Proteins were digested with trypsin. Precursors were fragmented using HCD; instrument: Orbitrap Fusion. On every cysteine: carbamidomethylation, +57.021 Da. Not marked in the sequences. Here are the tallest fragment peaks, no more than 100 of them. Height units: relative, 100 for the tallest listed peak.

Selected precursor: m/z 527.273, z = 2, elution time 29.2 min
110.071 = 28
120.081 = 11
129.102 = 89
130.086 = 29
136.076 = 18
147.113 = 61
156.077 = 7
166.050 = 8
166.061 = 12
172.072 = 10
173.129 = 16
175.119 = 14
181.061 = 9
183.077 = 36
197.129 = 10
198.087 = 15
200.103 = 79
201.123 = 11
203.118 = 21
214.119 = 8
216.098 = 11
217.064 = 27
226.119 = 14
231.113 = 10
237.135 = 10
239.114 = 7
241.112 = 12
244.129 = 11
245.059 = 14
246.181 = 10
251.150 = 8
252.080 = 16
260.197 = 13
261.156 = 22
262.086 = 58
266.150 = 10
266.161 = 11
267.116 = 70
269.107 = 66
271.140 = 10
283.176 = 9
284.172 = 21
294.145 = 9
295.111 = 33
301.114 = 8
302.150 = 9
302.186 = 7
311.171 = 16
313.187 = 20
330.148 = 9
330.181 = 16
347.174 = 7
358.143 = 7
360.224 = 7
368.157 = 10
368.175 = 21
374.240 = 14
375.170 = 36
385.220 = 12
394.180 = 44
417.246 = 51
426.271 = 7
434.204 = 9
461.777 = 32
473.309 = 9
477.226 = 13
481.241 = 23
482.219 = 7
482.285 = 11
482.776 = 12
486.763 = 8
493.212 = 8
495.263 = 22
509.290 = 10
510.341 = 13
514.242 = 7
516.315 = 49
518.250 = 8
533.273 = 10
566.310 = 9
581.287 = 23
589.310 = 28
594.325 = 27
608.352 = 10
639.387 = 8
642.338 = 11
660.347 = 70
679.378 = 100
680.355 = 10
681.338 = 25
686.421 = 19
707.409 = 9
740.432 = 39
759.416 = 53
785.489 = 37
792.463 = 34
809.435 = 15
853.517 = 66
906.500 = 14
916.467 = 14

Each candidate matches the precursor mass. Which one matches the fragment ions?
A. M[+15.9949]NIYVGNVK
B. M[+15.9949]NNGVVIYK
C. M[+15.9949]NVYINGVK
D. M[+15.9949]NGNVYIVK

A - M[+15.9949]NIYVGNVK.

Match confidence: 0.99
Assignments: y_1-H2O = 129.102, y_1-NH3 = 130.086, imm Y = 136.076, y_1 = 147.113, b_2-CH4SO = 198.087, b_2-NH3 = 245.059, y_2 = 246.181, b_2 = 262.086, int(VGN) = 271.140, b_3-CH4SO = 311.171, a_3 = 347.174, b_3-NH3 = 358.143, y_3 = 360.224, b_3 = 375.170, y_4 = 417.246, int(YVGN) = 434.204, y_5 = 516.315, y_6 = 679.378, y_7 = 792.463, y_8 = 906.500
Likely co-fragmented peptide: AQLTEHILK/2 at m/z 526.81, with b_2 = 200.103, y_2 = 260.197, b_3 = 313.187, y_4 = 510.341, y_5 = 639.387, y_6 = 740.432, y_7 = 853.517